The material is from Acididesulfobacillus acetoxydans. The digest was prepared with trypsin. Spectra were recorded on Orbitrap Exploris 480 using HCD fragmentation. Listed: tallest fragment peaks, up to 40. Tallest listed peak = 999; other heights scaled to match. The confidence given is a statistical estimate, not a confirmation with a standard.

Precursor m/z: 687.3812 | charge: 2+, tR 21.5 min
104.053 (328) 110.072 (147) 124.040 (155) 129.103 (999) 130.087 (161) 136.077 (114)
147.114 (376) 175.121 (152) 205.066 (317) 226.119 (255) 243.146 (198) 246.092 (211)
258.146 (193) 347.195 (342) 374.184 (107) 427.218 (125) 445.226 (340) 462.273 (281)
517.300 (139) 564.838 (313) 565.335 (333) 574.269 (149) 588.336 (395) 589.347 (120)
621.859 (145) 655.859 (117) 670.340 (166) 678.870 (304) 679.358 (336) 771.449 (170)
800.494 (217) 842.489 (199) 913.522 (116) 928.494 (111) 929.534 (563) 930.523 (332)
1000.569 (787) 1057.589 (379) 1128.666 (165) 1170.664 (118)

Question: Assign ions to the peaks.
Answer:
y1 +K	147.11
y3 +AE	347.20
y5 +AV	517.30
y6 +A	588.34
y8 +LV	800.49
y9 +E	929.53
y10 +A	1000.57
y11 +K	1128.67
y11++	564.84
y12++ +N	621.86
b2 +MN	246.09
b3 +K	374.18
b4 +A	445.23
b5 +E	574.27
b9	928.49
y1-H2O	129.10
y1-NH3	130.09
y2-H2O	258.15
b4-H2O	427.22
parent-NH3++	678.87
int. NK	243.15
Imm-M	104.05
y11++ isotope	565.34

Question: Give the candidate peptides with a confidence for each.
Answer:
1. MNKAELVAAVAEK (prob. 0.99)

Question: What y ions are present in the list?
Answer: y1, y3, y5, y6, y8, y9, y10, y11 and y12.

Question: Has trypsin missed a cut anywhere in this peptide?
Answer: Missed sites: 1, after K3.